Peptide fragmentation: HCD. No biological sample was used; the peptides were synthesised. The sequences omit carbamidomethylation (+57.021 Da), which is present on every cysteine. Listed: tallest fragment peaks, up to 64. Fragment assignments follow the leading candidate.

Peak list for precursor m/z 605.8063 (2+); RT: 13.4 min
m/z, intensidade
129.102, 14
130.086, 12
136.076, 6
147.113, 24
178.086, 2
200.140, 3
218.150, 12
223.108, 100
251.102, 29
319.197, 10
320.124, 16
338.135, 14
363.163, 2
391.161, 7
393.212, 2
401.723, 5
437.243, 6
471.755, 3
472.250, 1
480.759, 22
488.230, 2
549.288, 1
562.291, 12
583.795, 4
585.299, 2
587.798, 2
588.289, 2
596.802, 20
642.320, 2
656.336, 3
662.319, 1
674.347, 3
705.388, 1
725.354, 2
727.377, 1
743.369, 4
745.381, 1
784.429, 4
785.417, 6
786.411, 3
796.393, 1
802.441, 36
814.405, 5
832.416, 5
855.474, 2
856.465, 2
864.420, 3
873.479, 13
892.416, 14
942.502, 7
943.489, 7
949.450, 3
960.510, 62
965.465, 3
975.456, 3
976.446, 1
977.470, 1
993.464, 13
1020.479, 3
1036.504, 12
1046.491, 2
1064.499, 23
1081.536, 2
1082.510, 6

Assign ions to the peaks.
147.113 y1 | 218.150 y2 | 319.197 y3 | 549.288 y5 | 705.388 y6 | 802.441 y7 | 401.723 y7++ | 873.479 y8 | 437.243 y8++ | 960.510 y9 | 480.759 y9++ | 562.291 y10++ | 251.102 b2 | 338.135 b3 | 662.319 b6 | 892.416 b8 | 993.464 b9 | 1064.499 b10 | 129.102 y1-H2O | 130.086 y1-NH3 | 200.140 y2-H2O | 784.429 y7-H2O | 785.417 y7-NH3 | 393.212 y7-NH3++ | 855.474 y8-H2O | 942.502 y9-H2O | 943.489 y9-NH3 | 471.755 y9-H2O++ | 472.250 y9-NH3++ | 320.124 b3-H2O | 391.161 b4-H2O | 975.456 b9-H2O | 976.446 b9-NH3 | 488.230 b9-H2O++ | 1046.491 b10-H2O | 223.108 a2 | 864.420 a8 | 965.465 a9 | 1036.504 a10 | 596.802 p-H2O++ | 585.299 PRTET internal | 656.336 PRTETA internal | 136.076 imm Y

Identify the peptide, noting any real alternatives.
SYSAPRTETAK
Reliability: 0.99
Alternatives: none found

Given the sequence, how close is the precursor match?
The deviation from the calculated m/z of 605.8068 is -0.8 ppm.

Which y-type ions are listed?
y1, y2, y3, y5, y6, y7, y8, y9 and y10.

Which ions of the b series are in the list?
b2, b3, b6, b8, b9 and b10.